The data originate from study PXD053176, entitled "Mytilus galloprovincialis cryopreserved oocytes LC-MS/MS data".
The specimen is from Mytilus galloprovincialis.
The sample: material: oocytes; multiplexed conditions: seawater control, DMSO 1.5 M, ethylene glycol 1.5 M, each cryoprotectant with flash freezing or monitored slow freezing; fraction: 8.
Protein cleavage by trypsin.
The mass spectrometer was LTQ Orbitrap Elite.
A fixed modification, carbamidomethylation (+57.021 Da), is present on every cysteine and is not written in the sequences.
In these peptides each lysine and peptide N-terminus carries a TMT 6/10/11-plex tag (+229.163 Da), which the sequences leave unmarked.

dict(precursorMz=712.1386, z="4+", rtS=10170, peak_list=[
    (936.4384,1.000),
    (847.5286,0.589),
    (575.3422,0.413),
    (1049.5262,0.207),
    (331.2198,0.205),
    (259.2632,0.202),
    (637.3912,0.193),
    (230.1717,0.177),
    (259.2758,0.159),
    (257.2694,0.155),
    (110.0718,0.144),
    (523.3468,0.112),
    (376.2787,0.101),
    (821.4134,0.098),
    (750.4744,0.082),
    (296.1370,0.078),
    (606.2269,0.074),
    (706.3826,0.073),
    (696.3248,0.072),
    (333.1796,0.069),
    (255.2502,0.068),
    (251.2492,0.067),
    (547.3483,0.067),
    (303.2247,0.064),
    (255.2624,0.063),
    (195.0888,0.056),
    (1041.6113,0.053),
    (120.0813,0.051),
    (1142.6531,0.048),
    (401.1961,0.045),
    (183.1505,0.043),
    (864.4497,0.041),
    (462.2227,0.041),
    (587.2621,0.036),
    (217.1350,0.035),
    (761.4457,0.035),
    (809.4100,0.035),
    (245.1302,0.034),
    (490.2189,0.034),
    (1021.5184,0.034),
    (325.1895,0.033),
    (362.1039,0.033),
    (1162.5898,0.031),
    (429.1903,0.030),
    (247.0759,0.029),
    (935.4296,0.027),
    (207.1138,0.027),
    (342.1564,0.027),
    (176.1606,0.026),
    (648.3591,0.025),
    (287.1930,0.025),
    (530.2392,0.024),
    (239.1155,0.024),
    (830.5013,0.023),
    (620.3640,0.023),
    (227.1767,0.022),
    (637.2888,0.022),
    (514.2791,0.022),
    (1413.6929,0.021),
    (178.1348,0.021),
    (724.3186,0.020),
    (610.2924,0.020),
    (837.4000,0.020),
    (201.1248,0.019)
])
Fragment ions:
376.28,y1
523.35,y2
637.39,y3
750.47,y4
847.53,y5
1041.61,y7
1142.65,y8
331.22,b1
575.34,b3
706.38,b4
821.41,b5
936.44,b6
1049.53,b7
620.36,y3-17
830.50,y5-17
303.22,a1
547.35,a3
195.09,GH internal
201.12,LS internal
217.14,PF-28 internal
227.18,II internal
239.12,HT internal
245.13,PF internal
247.08,MD internal
296.14,GHT internal
325.19,PLN internal
342.16,FGH internal
362.10,MDD internal
429.19,SFGH internal
606.23,PFMDD internal
110.07,immonium H
120.08,immonium F
230.17,intact tag
Candidates:
1) TPFMDDIILSFGHTGHPLNFK (prob. 0.99)
Modifications: only the fixed ones
Precursor neutral mass: 2844.525 Da
Residues the ladder does not order: P2-F3, I8-H13, G15-H16